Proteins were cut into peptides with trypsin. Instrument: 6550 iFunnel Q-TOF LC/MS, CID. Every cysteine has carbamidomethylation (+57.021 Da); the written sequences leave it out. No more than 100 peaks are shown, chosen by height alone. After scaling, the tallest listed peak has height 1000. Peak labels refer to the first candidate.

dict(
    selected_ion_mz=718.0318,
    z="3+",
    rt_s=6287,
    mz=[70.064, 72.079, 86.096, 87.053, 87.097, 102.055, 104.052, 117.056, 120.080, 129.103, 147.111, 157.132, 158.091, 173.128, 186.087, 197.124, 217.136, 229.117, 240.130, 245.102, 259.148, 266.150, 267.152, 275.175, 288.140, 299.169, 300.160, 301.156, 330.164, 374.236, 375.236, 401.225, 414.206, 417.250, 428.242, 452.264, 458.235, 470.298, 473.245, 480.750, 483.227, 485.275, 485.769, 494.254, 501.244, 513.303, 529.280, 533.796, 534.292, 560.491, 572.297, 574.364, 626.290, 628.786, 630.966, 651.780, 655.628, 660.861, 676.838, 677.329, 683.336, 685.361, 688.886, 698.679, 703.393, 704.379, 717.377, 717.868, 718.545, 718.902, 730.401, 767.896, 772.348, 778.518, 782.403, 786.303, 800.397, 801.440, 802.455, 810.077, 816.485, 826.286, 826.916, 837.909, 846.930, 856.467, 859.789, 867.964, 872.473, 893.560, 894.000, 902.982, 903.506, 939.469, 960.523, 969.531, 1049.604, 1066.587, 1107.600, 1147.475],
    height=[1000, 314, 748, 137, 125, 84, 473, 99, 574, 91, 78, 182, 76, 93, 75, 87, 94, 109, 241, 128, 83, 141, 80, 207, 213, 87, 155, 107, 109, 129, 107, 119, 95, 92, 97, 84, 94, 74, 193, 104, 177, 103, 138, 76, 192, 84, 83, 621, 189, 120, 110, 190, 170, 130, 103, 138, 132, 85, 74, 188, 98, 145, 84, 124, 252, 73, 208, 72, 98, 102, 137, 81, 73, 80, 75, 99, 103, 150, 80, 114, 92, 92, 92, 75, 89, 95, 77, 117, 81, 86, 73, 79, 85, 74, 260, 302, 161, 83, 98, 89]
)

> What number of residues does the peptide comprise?
Length: 20 residues.

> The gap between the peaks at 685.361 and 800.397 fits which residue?
Peak-to-peak difference 115.036; matches aspartate (D), residue mass 115.027.

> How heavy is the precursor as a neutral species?
2151.074 Da, the result of (m/z minus 1.00728) times 3.

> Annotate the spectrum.
y1 (147.111) | y2 (275.175) | y3 (374.236) | y5 (574.364) | y6 (703.393) | y7 (816.485) | y8 (903.506) | y8 2+ (452.264) | y9 (960.523) | y10 (1107.600) | y12 2+ (676.838) | b5 (501.244) | b7 (685.361) | b8 (800.397) | y1-H2O (129.103) | y4-NH3 (470.298) | y14-NH3 2+ (782.403) | y17-NH3 2+ (939.469) | b3-H2O (240.130) | b5-H2O (483.227) | a5 (473.245) | internal SLE (330.164) | imm V (72.079) | imm L/I (86.096) | imm E (102.055) | imm M (104.052) | imm F (120.080)

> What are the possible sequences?
* GSLGWAIDMNFGSLESLVQK [confident]

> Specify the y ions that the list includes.
y1, y2, y3, y5, y6, y7, y8, y9, y10 and y12.

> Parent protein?
Superoxide dismutase (L484_011225, W9RUJ9, Morus notabilis), residues 122 to 141.

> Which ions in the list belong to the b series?
b5, b7 and b8.

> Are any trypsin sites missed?
No missed cleavages.